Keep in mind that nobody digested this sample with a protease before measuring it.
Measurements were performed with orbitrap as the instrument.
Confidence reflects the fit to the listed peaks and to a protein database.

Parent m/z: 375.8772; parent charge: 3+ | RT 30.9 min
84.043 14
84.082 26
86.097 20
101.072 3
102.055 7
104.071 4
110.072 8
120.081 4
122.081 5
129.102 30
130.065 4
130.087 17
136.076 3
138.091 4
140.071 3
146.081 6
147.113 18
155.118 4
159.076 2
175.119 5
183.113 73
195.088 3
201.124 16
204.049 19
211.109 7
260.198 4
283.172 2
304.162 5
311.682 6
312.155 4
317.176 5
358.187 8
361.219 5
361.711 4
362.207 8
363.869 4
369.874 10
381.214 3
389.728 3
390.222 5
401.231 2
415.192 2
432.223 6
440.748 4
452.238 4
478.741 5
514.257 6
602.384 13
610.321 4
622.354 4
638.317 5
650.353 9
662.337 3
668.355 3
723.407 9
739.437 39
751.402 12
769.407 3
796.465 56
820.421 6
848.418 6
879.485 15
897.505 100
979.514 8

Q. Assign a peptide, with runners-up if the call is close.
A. EVTGHRWLK, near certain, 99%

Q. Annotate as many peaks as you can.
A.
84.082 immonium K-NH3
86.097 immonium L/I
102.055 a1
110.072 immonium H
129.102 y1-H2O
130.087 y1-NH3
147.113 y1
159.076 internal TG
195.088 internal GH
201.124 a2
211.109 b2-H2O
260.198 y2
312.155 b3-H2O
361.711 y5-NH3++
369.874 precursor-H2O+++
390.222 y6-NH3++
440.748 y7-NH3++
452.238 internal TGHR
602.384 y4
662.337 b6-H2O
739.437 y5
796.465 y6
848.418 b7-H2O
879.485 y7-H2O
897.505 y7
979.514 b8

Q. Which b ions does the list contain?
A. b8.

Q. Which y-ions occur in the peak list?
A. y1, y2, y4, y5, y6 and y7.

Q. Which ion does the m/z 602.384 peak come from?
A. m/z: 602.384 | Ion: y4 | Description: the last 4 residues (RWLK), charge 1+